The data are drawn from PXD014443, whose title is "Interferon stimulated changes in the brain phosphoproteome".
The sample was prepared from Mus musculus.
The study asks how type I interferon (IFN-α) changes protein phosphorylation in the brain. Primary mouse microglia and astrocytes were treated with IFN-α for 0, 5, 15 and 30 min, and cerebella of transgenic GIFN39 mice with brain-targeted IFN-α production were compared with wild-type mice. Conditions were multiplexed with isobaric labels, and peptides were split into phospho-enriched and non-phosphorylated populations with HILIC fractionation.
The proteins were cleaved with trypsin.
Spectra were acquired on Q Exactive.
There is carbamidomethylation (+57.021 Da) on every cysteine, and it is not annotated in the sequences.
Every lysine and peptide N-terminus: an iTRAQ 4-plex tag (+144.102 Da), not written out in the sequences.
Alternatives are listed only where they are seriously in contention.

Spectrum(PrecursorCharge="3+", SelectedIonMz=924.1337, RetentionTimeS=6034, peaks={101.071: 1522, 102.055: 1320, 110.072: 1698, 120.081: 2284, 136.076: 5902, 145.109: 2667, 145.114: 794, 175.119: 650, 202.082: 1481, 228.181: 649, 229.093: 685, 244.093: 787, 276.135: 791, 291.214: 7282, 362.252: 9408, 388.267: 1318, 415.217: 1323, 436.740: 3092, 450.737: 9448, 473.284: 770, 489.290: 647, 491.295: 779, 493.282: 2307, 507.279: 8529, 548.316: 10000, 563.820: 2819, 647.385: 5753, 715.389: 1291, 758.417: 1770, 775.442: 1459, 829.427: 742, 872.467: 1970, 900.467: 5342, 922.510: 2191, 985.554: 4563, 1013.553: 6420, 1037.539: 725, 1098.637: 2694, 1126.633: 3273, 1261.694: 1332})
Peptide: TSRPENAIIYSNNEDFQVGQ(+0.98)AK 99%
Elemental formula: C114[13C]6H188N32[15N]2O41 | Calculated monoisotopic mass: 2769.3813 Da | Error: -0.7 ppm | Share of listed intensity explained: 90% | Backbone bonds with an ion: 14 of 21 | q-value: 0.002 | Protein: Transketolase (Tkt, P40142) | Location: 472-493 | Precursor neutral mass: 2769.379 Da
Identified fragments:
101.071 → immonium Q
102.055 → immonium E
120.081 → immonium F
136.076 → immonium Y
145.109 → tag ion
202.082 → int(SN)
229.093 → int(NN)
244.093 → int(EN)
276.135 → int(FQ)
291.214 → y(1)+
362.252 → y(2)+
415.217 → b(6)++
450.737 → b(7)++
473.284 → y(3)-H2O+
489.290 → b(3)+
491.295 → y(3)+
507.279 → b(8)++
548.316 → y(4)+
563.820 → b(9)++
647.385 → y(5)+
715.389 → b(5)+
758.417 → y(6)-NH3+
775.442 → y(6)+
829.427 → b(6)+
872.467 → a(7)+
900.467 → b(7)+
922.510 → y(7)+
985.554 → a(8)+
1013.553 → b(8)+
1037.539 → y(8)+
1098.637 → a(9)+
1126.633 → b(9)+